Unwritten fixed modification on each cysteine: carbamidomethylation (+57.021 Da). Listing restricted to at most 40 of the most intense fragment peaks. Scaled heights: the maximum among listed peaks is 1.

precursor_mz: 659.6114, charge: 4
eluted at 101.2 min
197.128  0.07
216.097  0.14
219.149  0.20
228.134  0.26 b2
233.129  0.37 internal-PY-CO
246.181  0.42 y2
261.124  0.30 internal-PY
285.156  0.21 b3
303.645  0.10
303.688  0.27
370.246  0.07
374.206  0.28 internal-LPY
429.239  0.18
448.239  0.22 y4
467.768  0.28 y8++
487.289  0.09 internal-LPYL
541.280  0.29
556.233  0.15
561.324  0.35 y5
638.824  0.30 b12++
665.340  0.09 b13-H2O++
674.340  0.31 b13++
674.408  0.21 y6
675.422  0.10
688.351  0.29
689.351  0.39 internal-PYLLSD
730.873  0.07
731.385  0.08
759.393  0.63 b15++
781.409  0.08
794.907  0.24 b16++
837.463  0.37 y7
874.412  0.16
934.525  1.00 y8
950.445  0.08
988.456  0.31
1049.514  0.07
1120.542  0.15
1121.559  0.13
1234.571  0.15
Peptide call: VQGIFLTHGHADAIGALPYLLSDVK
Confidence in the match: very strong, 99%
Alternatives: nothing close
Modifications: none | Chemical formula: C122H191N31O34 | Monoisotopic mass: 2634.4170 Da | Precursor mass error: -0.2 ppm | Matched intensity: 67% | Cleavages seen: 12 of 24 | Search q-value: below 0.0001 | Protein match: Ribonuclease J (rnj, A0AAX1K353) | Residues: 62-86 | Residues whose order the peaks leave open: V1-Q2, I4-D12, I14-G15, S22-D23, V24-K25
Probable co-eluting peptide: ESKNDPELGKYWASLGDGIFVNDAFGTAHR (5+, m/z 659.72): 541.280 y5, 688.351 y6, 874.412 y8, 988.456 y9

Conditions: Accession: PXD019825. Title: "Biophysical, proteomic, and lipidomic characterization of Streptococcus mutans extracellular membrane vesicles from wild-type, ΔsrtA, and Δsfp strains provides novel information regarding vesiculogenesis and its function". This sample is of Streptococcus mutans serotype C origin. The sample was digested using trypsin. The instrument was Q Exactive HF.